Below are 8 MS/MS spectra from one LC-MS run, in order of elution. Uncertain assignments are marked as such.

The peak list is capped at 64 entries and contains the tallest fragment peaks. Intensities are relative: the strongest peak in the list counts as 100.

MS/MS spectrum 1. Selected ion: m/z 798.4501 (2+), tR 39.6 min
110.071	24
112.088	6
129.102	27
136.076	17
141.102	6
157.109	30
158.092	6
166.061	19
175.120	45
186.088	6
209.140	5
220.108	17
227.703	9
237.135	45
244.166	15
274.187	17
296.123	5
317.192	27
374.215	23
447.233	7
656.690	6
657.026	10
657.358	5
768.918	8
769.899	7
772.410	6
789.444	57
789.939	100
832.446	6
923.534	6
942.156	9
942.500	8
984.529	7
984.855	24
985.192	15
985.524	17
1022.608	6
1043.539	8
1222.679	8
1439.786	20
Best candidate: RPLSVSPSVVAEQAR 90%
Calculated monoisotopic mass: 1594.8791 Da; Share of listed intensity explained: 52%; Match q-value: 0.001; Species: Myxococcus xanthus
Fragment ions:
110.071	24	unknown
112.088	6	imm. R-NH3
129.102	27	unknown
136.076	17	unknown
141.102	6	unknown
157.109	30	y1-H2O
158.092	6	y1-NH3
166.061	19	unknown
175.120	45	y1
186.088	6	unknown
209.140	5	unknown
220.108	17	unknown
227.703	9	unknown
237.135	45	b2-NH3
244.166	15	unknown
274.187	17	unknown
296.123	5	unknown
317.192	27	unknown
374.215	23	y3
447.233	7	unknown
656.690	6	unknown
657.026	10	unknown
657.358	5	unknown
768.918	8	unknown
769.899	7	unknown
772.410	6	unknown
789.444	57	parent-H2O^2
789.939	100	parent-NH3^2
832.446	6	unknown
923.534	6	b9
942.156	9	unknown
942.500	8	unknown
984.529	7	unknown
984.855	24	unknown
985.192	15	unknown
985.524	17	unknown
1022.608	6	b10
1043.539	8	y10
1222.679	8	b12
1439.786	20	y14

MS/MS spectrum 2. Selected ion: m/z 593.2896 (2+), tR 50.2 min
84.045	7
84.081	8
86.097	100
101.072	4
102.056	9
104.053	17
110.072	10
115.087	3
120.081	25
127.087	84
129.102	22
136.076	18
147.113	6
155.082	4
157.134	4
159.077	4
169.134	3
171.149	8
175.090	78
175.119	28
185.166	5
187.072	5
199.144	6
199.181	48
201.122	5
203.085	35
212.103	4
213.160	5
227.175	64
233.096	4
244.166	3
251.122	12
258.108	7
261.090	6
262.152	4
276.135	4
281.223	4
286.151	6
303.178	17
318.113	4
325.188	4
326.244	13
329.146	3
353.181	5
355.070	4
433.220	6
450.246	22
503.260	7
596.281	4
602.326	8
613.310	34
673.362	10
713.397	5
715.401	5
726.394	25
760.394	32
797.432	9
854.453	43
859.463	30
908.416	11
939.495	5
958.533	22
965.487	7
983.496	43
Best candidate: AMEGALYFQR 99%
Calculated monoisotopic mass: 1184.5648 Da; Share of listed intensity explained: 55%; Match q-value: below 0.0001; Species: Myxococcus xanthus
Fragment ions:
84.045	7	imm. E-H2O
84.081	8	unknown
86.097	100	imm. L/I
101.072	4	imm. Q
102.056	9	imm. E
104.053	17	imm. M
110.072	10	unknown
115.087	3	unknown
120.081	25	imm. F
127.087	84	unknown
129.102	22	unknown
136.076	18	imm. Y
147.113	6	unknown
155.082	4	unknown
157.134	4	unknown
159.077	4	int(EG-CO)
169.134	3	unknown
171.149	8	unknown
175.090	78	a2
175.119	28	y1
185.166	5	unknown
187.072	5	int(EG)
199.144	6	unknown
199.181	48	unknown
201.122	5	unknown
203.085	35	b2
212.103	4	unknown
213.160	5	unknown
227.175	64	unknown
233.096	4	int(ME-CO)
244.166	3	unknown
251.122	12	unknown
258.108	7	int(EGA)
261.090	6	int(ME)
262.152	4	unknown
276.135	4	int(FQ)
281.223	4	unknown
286.151	6	y2-NH3
303.178	17	y2
318.113	4	int(MEG)
325.188	4	unknown
326.244	13	unknown
329.146	3	unknown
353.181	5	unknown
355.070	4	unknown
433.220	6	y3-NH3
450.246	22	y3
503.260	7	unknown
596.281	4	y4-NH3
602.326	8	unknown
613.310	34	y4
673.362	10	unknown
713.397	5	unknown
715.401	5	unknown
726.394	25	y5
760.394	32	unknown
797.432	9	y6
854.453	43	y7
859.463	30	unknown
908.416	11	unknown
939.495	5	unknown
958.533	22	unknown
965.487	7	y8-H2O
983.496	43	y8
Probably co-isolated: ILVVSAVAEQR, charge 2, m/z 592.85; its peaks: b2 227.175, b3 326.244, y4 503.260, y5 602.326, y6 673.362, y7 760.394, y8 859.463, y9 958.533

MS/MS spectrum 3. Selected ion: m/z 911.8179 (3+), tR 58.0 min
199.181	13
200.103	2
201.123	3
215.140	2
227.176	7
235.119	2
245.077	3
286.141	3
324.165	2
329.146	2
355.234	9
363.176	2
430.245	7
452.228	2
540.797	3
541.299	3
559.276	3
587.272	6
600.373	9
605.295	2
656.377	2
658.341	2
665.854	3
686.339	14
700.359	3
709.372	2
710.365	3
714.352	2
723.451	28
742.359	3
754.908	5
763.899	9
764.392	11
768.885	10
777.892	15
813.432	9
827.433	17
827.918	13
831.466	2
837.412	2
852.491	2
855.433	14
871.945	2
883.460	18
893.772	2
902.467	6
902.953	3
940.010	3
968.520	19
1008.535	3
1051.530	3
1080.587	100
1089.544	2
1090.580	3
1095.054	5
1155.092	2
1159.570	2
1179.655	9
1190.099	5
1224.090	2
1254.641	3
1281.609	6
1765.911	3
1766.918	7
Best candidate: IIQAEYHIPHQSHVPMEPPVALAR 90%
Calculated monoisotopic mass: 2732.4221 Da; Share of listed intensity explained: 70%; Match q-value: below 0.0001; Species: Myxococcus xanthus
Fragment ions:
199.181	13	a2
200.103	2	int(QA)
201.123	3	unknown
215.140	2	unknown
227.176	7	b2
235.119	2	int(PH)
245.077	3	unknown
286.141	3	unknown
324.165	2	int(SHV)
329.146	2	int(QAE)
355.234	9	b3
363.176	2	int(PHQ)
430.245	7	unknown
452.228	2	int(QSHV)
540.797	3	y10^2
541.299	3	y10^2 isotope
559.276	3	unknown
587.272	6	int(PHQSH)
600.373	9	unknown
605.295	2	unknown
656.377	2	unknown
658.341	2	unknown
665.854	3	b11^2
686.339	14	int(PHQSHV)
700.359	3	b6-H2O
709.372	2	b12^2
710.365	3	unknown
714.352	2	unknown
723.451	28	y7
742.359	3	unknown
754.908	5	unknown
763.899	9	unknown
764.392	11	unknown
768.885	10	b13-H2O^2
777.892	15	b13^2
813.432	9	unknown
827.433	17	b14^2
827.918	13	unknown
831.466	2	unknown
837.412	2	b7-H2O
852.491	2	y8
855.433	14	b7
871.945	2	unknown
883.460	18	y16^2
893.772	2	unknown
902.467	6	unknown
902.953	3	unknown
940.010	3	y17^2
968.520	19	b8
1008.535	3	y18^2
1051.530	3	unknown
1080.587	100	y10
1089.544	2	unknown
1090.580	3	unknown
1095.054	5	unknown
1155.092	2	unknown
1159.570	2	unknown
1179.655	9	y11
1190.099	5	y21^2
1224.090	2	unknown
1254.641	3	unknown
1281.609	6	unknown
1765.911	3	y16
1766.918	7	unknown

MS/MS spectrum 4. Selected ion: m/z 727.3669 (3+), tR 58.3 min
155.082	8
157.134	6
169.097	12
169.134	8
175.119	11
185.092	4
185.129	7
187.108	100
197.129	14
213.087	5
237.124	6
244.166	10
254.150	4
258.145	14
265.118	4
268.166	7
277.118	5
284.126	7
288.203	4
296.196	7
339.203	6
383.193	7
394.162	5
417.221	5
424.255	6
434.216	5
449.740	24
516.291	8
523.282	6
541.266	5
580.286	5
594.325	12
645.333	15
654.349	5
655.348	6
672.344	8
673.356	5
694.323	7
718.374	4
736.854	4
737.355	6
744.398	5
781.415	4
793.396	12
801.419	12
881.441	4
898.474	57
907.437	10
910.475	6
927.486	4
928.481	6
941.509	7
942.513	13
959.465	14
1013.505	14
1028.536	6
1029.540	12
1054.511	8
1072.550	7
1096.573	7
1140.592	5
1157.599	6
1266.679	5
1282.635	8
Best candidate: GHASVQGGVGGFLDPGVEVQNR 99%
Calculated monoisotopic mass: 2179.0770 Da; Share of listed intensity explained: 37%; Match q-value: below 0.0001; Species: Myxococcus xanthus
Fragment ions:
155.082	8	unknown
157.134	6	unknown
169.097	12	unknown
169.134	8	unknown
175.119	11	y1
185.092	4	unknown
185.129	7	unknown
187.108	100	unknown
197.129	14	unknown
213.087	5	unknown
237.124	6	unknown
244.166	10	unknown
254.150	4	int(PGV)
258.145	14	int(ASV)
265.118	4	unknown
268.166	7	unknown
277.118	5	unknown
284.126	7	unknown
288.203	4	unknown
296.196	7	unknown
339.203	6	unknown
383.193	7	int(LDPG)
394.162	5	unknown
417.221	5	y3
424.255	6	unknown
434.216	5	b5-H2O
449.740	24	y8^2
516.291	8	y4
523.282	6	unknown
541.266	5	unknown
580.286	5	b6
594.325	12	unknown
645.333	15	y5
654.349	5	unknown
655.348	6	unknown
672.344	8	unknown
673.356	5	unknown
694.323	7	b8
718.374	4	unknown
736.854	4	unknown
737.355	6	unknown
744.398	5	y6
781.415	4	unknown
793.396	12	b9
801.419	12	y7
881.441	4	y8-NH3
898.474	57	y8
907.437	10	b11
910.475	6	unknown
927.486	4	unknown
928.481	6	unknown
941.509	7	unknown
942.513	13	unknown
959.465	14	unknown
1013.505	14	y9
1028.536	6	unknown
1029.540	12	unknown
1054.511	8	b12
1072.550	7	unknown
1096.573	7	unknown
1140.592	5	unknown
1157.599	6	unknown
1266.679	5	unknown
1282.635	8	b14

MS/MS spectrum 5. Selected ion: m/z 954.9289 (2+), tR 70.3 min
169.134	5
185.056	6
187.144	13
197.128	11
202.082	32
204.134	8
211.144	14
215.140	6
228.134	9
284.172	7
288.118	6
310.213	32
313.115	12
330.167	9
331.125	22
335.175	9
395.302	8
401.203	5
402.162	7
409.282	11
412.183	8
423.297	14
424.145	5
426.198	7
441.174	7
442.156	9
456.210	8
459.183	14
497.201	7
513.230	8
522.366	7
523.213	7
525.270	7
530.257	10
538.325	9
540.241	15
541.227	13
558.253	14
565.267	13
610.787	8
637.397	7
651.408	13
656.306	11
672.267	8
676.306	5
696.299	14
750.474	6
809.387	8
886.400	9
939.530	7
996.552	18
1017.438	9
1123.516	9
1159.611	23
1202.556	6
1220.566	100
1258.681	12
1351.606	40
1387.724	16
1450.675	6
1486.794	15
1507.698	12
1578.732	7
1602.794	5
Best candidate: NSEAGVMPGEQLMTEMGK 99%
Calculated monoisotopic mass: 1907.8427 Da; Share of listed intensity explained: 58%; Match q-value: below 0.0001; Species: Myxococcus xanthus
Fragment ions:
169.134	5	unknown
185.056	6	b2-NH3
187.144	13	unknown
197.128	11	unknown
202.082	32	b2
204.134	8	y2
211.144	14	unknown
215.140	6	unknown
228.134	9	int(AGV)
284.172	7	unknown
288.118	6	int(SEA)
310.213	32	unknown
313.115	12	b3-H2O
330.167	9	unknown
331.125	22	b3
335.175	9	y3
395.302	8	unknown
401.203	5	unknown
402.162	7	b4
409.282	11	unknown
412.183	8	int(PGEQ)
423.297	14	unknown
424.145	5	unknown
426.198	7	unknown
441.174	7	b5-H2O
442.156	9	b5-NH3
456.210	8	unknown
459.183	14	b5
497.201	7	unknown
513.230	8	unknown
522.366	7	unknown
523.213	7	unknown
525.270	7	int(PGEQL)
530.257	10	a6
538.325	9	unknown
540.241	15	b6-H2O
541.227	13	b6-NH3
558.253	14	b6
565.267	13	y5
610.787	8	y11^2
637.397	7	unknown
651.408	13	unknown
656.306	11	int(PGEQLM)
672.267	8	b7-NH3
676.306	5	y12^2
696.299	14	y6
750.474	6	unknown
809.387	8	y7
886.400	9	unknown
939.530	7	unknown
996.552	18	unknown
1017.438	9	unknown
1123.516	9	y10
1159.611	23	unknown
1202.556	6	y11-H2O
1220.566	100	y11
1258.681	12	unknown
1351.606	40	y12
1387.724	16	unknown
1450.675	6	y13
1486.794	15	unknown
1507.698	12	y14
1578.732	7	y15
1602.794	5	unknown
Probably co-isolated: LPVIVEVYGGPTTTVVHK, charge 2, m/z 955.04; its peaks: b2 211.144, y2 284.172, b3 310.213, b4 423.297, b5 522.366, b6 651.408, b7 750.474, y9 939.530, y10 996.552, y11 1159.611, y12 1258.681, y13 1387.724, y14 1486.794

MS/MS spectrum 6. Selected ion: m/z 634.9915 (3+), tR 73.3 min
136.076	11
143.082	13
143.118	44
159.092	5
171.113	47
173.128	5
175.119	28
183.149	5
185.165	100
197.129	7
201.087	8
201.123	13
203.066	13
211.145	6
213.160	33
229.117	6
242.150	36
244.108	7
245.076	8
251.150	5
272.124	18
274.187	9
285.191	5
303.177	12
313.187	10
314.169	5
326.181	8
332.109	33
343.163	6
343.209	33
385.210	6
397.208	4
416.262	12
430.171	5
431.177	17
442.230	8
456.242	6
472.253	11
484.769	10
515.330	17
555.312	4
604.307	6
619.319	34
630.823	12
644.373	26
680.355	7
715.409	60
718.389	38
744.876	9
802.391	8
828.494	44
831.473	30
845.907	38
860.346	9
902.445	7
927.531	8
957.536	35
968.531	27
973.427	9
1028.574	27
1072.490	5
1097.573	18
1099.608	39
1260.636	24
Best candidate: VLSDEVYEHLVFEPAR 50%; alternatively VLSDEVYEHIVFEPAR 50%
Fragment ions (first sequence):
136.076	11	imm. Y
143.082	13	unknown
143.118	44	unknown
159.092	5	unknown
171.113	47	unknown
173.128	5	int(LS-CO)
175.119	28	y1
183.149	5	unknown
185.165	100	a2
197.129	7	unknown
201.087	8	unknown
201.123	13	int(LS)
203.066	13	int(SD)
211.145	6	unknown
213.160	33	b2
229.117	6	int(EV)
242.150	36	unknown
244.108	7	unknown
245.076	8	int(DE)
251.150	5	int(HL)
272.124	18	unknown
274.187	9	unknown
285.191	5	unknown
303.177	12	unknown
313.187	10	unknown
314.169	5	unknown
326.181	8	y3-NH3
332.109	33	int(SDE)
343.163	6	unknown
343.209	33	y3
385.210	6	unknown
397.208	4	b4-H2O
416.262	12	unknown
430.171	5	int(YEH)
431.177	17	int(SDEV)
442.230	8	unknown
456.242	6	unknown
472.253	11	y4
484.769	10	y8^2
515.330	17	unknown
555.312	4	unknown
604.307	6	unknown
619.319	34	y5
630.823	12	y10^2
644.373	26	unknown
680.355	7	y11^2
715.409	60	unknown
718.389	38	y6
744.876	9	y12^2
802.391	8	y13^2
828.494	44	unknown
831.473	30	y7
845.907	38	y14^2
860.346	9	unknown
902.445	7	y15^2
927.531	8	unknown
957.536	35	unknown
968.531	27	y8
973.427	9	unknown
1028.574	27	unknown
1072.490	5	b9
1097.573	18	y9
1099.608	39	unknown
1260.636	24	y10

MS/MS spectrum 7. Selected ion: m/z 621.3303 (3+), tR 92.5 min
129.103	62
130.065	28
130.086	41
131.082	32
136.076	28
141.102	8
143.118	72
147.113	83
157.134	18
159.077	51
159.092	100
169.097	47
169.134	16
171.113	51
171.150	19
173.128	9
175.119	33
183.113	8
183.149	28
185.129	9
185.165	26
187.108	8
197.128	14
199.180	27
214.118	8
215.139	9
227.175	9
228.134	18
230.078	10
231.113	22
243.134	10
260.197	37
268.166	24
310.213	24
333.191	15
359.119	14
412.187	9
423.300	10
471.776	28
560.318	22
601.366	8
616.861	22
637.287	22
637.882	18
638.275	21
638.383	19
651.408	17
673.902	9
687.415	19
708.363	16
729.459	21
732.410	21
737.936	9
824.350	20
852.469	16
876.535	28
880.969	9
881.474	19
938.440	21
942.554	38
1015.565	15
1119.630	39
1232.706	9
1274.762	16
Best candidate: TGNDELLGWFKNQVLK 99%
Calculated monoisotopic mass: 1860.9734 Da; Share of listed intensity explained: 39%; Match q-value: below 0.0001; Species: Myxococcus xanthus
Fragment ions:
129.103	62	y1-H2O
130.065	28	unknown
130.086	41	y1-NH3
131.082	32	a2
136.076	28	unknown
141.102	8	unknown
143.118	72	unknown
147.113	83	y1
157.134	18	unknown
159.077	51	b2
159.092	100	imm. W
169.097	47	unknown
169.134	16	unknown
171.113	51	unknown
171.150	19	unknown
173.128	9	unknown
175.119	33	unknown
183.113	8	unknown
183.149	28	unknown
185.129	9	unknown
185.165	26	unknown
187.108	8	unknown
197.128	14	unknown
199.180	27	unknown
214.118	8	unknown
215.139	9	unknown
227.175	9	unknown
228.134	18	unknown
230.078	10	unknown
231.113	22	unknown
243.134	10	unknown
260.197	37	y2
268.166	24	unknown
310.213	24	unknown
333.191	15	unknown
359.119	14	int(NDE)
412.187	9	unknown
423.300	10	unknown
471.776	28	unknown
560.318	22	y9^2
601.366	8	y5
616.861	22	y10^2
637.287	22	unknown
637.882	18	unknown
638.275	21	unknown
638.383	19	unknown
651.408	17	unknown
673.902	9	unknown
687.415	19	unknown
708.363	16	unknown
729.459	21	y6
732.410	21	unknown
737.936	9	y12^2
824.350	20	unknown
852.469	16	y14^2
876.535	28	y7
880.969	9	y15^2
881.474	19	unknown
938.440	21	unknown
942.554	38	unknown
1015.565	15	unknown
1119.630	39	y9
1232.706	9	y10
1274.762	16	unknown

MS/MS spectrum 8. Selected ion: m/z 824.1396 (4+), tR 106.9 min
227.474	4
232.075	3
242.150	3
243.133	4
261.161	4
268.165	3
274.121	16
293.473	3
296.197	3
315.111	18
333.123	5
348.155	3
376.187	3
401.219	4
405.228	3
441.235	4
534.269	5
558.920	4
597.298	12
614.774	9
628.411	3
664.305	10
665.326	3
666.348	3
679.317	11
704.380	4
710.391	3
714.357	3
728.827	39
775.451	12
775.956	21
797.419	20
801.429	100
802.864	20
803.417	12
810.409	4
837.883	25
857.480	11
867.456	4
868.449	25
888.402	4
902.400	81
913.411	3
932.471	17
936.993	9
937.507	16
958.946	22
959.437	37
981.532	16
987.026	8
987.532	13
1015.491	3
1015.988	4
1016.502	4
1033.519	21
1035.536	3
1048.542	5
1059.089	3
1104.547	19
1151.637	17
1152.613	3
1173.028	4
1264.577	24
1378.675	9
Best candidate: RGSSYGAPHADEVEFAELIC[Carbamidomethyl]ATMPAVEMVR 99%
Calculated monoisotopic mass: 3292.5315 Da; Share of listed intensity explained: 60%; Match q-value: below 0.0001; Species: Myxococcus xanthus
Fragment ions:
227.474	4	unknown
232.075	3	int(C[Carbamidomethyl]A)
242.150	3	unknown
243.133	4	int(EL)
261.161	4	unknown
268.165	3	int(PAV)
274.121	16	int(IC[Carbamidomethyl])
293.473	3	unknown
296.197	3	unknown
315.111	18	int(C[Carbamidomethyl]AT-H2O)
333.123	5	int(C[Carbamidomethyl]AT)
348.155	3	int(EFA)
376.187	3	int(VEF)
401.219	4	y7^2
405.228	3	y3
441.235	4	unknown
534.269	5	y4
558.920	4	b16^3
597.298	12	unknown
614.774	9	b12^2
628.411	3	unknown
664.305	10	b13^2
665.326	3	unknown
666.348	3	unknown
679.317	11	b7
704.380	4	y6
710.391	3	unknown
714.357	3	unknown
728.827	39	b14^2
775.451	12	unknown
775.956	21	unknown
797.419	20	unknown
801.429	100	y7
802.864	20	unknown
803.417	12	unknown
810.409	4	y14^2
837.883	25	b16^2
857.480	11	unknown
867.456	4	unknown
868.449	25	unknown
888.402	4	unknown
902.400	81	b17^2
913.411	3	b9
932.471	17	y8
936.993	9	unknown
937.507	16	unknown
958.946	22	b18^2
959.437	37	unknown
981.532	16	unknown
987.026	8	unknown
987.532	13	unknown
1015.491	3	b19^2
1015.988	4	b19^2 isotope
1016.502	4	y9-NH3
1033.519	21	y9
1035.536	3	unknown
1048.542	5	unknown
1059.089	3	unknown
1104.547	19	y10
1151.637	17	unknown
1152.613	3	unknown
1173.028	4	b22-NH3^2
1264.577	24	y11
1378.675	9	unknown

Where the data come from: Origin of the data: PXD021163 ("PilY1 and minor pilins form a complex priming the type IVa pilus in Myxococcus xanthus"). The origin of the sample is Myxococcus xanthus DK 1622. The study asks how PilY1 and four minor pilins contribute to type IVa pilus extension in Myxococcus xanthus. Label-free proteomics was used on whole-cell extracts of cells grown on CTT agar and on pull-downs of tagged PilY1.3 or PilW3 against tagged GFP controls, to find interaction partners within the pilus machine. Conditions of this sample: strain: DK1622 derivative. Proteolysis: trypsin. Spectra from Q Exactive.